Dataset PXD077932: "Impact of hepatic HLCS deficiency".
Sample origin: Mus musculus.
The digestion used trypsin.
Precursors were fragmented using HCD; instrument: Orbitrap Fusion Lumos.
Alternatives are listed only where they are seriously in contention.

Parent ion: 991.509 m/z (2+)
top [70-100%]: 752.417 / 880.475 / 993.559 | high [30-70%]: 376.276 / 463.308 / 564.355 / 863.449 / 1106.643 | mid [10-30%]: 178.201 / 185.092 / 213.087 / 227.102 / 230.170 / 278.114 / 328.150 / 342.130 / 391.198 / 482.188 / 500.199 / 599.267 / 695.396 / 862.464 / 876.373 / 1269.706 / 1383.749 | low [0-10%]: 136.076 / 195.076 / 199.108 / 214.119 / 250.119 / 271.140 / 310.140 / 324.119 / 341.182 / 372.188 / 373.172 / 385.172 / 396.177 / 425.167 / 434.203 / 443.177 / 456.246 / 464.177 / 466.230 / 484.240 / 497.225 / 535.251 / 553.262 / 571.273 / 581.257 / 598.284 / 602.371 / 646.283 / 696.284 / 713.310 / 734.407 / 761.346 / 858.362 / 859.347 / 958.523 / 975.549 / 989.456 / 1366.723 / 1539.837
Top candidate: DPETGVNYLIQGMTSK[TMT6plex] (99%)
Formula: C83[13C]4H141N20[15N]O29S
Calculated mass: 1981.0029 Da
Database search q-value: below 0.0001
From protein: Peroxisomal coenzyme A diphosphatase NUDT7 (Nudt7, Q99P30)
Residues: 179-194
Protein's organism: Mus musculus
Interpreted peaks:
376.276: y1
463.308: y2
564.355: y3
695.396: y4
752.417: y5
880.475: y6
993.559: y7
1106.643: y8
1269.706: y9
1383.749: y10
1539.837: y12
213.087: b2
342.130: b3
443.177: b4
500.199: b5
599.267: b6
713.310: b7
876.373: b8
989.456: b9
734.407: y5-H2O
862.464: y6-H2O
863.449: y6-NH3
975.549: y7-H2O
1366.723: y10-NH3
195.076: b2-H2O
324.119: b3-H2O
425.167: b4-H2O
482.188: b5-H2O
581.257: b6-H2O
696.284: b7-NH3
858.362: b8-H2O
859.347: b8-NH3
185.092: a2
571.273: a6
199.108: internal-PE-CO
214.119: internal-VN
227.102: internal-PE
250.119: internal-NY-CO
271.140: internal-GVN
278.114: internal-NY
310.140: internal-PET-H2O
328.150: internal-PET
372.188: internal-TGVN
385.172: internal-PETG
391.198: internal-NYL
434.203: internal-GVNY
484.240: internal-PETGV
598.284: internal-PETGVN
136.076: Y immonium
230.170: cleaved tag